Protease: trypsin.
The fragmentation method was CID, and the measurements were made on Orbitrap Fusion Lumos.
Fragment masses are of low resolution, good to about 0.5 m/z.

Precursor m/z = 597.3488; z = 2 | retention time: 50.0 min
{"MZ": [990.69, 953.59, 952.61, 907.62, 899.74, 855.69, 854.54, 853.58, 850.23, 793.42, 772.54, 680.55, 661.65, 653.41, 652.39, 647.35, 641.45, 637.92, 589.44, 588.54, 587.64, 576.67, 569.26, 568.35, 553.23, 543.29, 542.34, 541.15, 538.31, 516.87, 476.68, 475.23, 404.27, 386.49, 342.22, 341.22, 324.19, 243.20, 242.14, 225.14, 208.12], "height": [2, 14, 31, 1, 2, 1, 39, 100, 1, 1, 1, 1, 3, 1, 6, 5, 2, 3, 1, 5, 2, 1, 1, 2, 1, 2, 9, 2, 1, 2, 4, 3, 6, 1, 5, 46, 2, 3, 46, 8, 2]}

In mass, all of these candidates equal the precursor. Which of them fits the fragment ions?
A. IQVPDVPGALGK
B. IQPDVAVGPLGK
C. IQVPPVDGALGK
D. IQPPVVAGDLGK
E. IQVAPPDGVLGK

Candidate A. Matched b and y ions per candidate: 11 for A, 8 for B, 7 for C, 6 for D and 8 for E.

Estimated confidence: very high
Identified fragments: b2-NH3 at 225.14 | b2 at 242.14 | b3 at 341.22 | y10(2+) at 476.68 | y6 at 542.34 | y6 iso1 at 543.29 | precursor-H2O(2+) at 588.54 | y7 at 641.45 | b6 at 652.39 | b6 iso1 at 653.41 | y9 at 853.58 | y9 iso1 at 854.54 | y10 at 952.61 | y10 iso1 at 953.59 | b10 at 990.69